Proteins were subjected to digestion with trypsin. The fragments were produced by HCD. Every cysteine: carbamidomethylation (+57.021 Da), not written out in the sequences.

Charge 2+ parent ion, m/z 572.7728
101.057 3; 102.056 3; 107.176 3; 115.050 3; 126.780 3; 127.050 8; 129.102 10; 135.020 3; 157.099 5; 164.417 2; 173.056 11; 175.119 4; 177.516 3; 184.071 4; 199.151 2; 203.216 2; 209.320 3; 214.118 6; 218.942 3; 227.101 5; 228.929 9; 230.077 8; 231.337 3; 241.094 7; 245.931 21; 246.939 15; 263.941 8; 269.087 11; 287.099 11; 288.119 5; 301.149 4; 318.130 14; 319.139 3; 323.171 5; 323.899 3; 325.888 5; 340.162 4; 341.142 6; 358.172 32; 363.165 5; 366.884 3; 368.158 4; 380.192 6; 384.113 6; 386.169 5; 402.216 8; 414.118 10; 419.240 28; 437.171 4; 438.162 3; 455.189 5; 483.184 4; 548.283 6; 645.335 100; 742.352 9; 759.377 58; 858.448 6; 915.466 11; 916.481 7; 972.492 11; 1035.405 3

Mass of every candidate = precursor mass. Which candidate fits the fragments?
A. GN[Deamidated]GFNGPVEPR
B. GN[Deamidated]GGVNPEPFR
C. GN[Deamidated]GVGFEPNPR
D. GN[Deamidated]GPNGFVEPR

Choose B, GN[Deamidated]GGVNPEPFR. Count the b and y ions that match: 5 for A, 14 for B, 8 for C and 5 for D.

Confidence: 99%
Peak labels: 645.335 [y5] | 759.377 [y6] | 358.172 [a5] | 419.240 [y3] | 972.492 [y9] | 173.056 [b2] | 287.099 [b4] | 269.087 [b4-H2O] | 915.466 [y8] | 129.102 [GV-CO internal] | 742.352 [y6-NH3] | 230.077 [b3] | 402.216 [y3-NH3] | 858.448 [y7] | 548.283 [y4] | 380.192 [y6^2+] | 214.118 [VN internal] | 386.169 [b5] | 323.171 [y5^2+] | 157.099 [GV internal] | 227.101 [PE internal] | 175.119 [y1] | 483.184 [b6-NH3] | 368.158 [b5-H2O] | 115.050 [GG internal] | 102.056 [immonium E]